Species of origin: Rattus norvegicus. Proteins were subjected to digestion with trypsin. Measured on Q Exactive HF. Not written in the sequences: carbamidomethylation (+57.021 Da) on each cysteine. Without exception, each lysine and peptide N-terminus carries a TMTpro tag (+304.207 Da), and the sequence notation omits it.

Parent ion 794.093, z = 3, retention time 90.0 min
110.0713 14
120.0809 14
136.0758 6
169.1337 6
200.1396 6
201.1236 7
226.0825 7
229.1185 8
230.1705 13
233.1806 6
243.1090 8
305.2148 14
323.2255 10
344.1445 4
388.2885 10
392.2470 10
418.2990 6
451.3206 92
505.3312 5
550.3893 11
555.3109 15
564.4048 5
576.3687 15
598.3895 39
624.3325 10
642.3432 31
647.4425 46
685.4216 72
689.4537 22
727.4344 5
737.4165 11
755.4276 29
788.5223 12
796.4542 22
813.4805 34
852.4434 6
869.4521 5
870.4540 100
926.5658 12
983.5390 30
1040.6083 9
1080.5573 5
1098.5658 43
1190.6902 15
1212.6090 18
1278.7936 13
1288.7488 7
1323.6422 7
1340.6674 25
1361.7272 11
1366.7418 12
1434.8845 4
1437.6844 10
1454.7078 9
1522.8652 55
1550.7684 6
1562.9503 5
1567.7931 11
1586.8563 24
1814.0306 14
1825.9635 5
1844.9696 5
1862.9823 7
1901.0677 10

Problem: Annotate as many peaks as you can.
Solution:
870.4540  b5
451.3206  y1
685.4216  y3
1098.5658  b7
598.3895  y2
813.4805  y4
642.3432  b3
983.5390  b6
755.4276  b4
1340.6674  b9
796.4542  y4-NH3
1212.6090  b8
555.3109  b2
120.0809  F immonium
305.2148  intact tag
926.5658  y5
737.4165  b4-H2O
1567.7931  b11
1437.6844  b10-NH3
624.3325  b3-H2O
392.2470  b1
1454.7078  b10
1040.6083  y6
243.1090  int(NQ)
229.1185  int(LD)
201.1236  int(SL)
1323.6422  b9-NH3
136.0758  Y immonium
852.4434  b5-H2O
1550.7684  b11-NH3
727.4344  a4
1825.9635  y13
1080.5573  b7-H2O
344.1445  int(DLD)

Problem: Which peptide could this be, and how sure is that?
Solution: SYSLDLDNQNLQSFK
Estimated confidence: very high, 99%
Alternatives: none in contention

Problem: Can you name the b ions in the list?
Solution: b1, b2, b3, b4, b5, b6, b7, b8, b9, b10 and b11.

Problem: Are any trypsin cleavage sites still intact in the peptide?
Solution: Zero.

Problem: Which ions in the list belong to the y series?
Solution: y1, y2, y3, y4, y5, y6 and y13.

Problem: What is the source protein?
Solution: Synaptotagmin-like protein 5 (Sytl5, Q812E4), residues 209 to 223.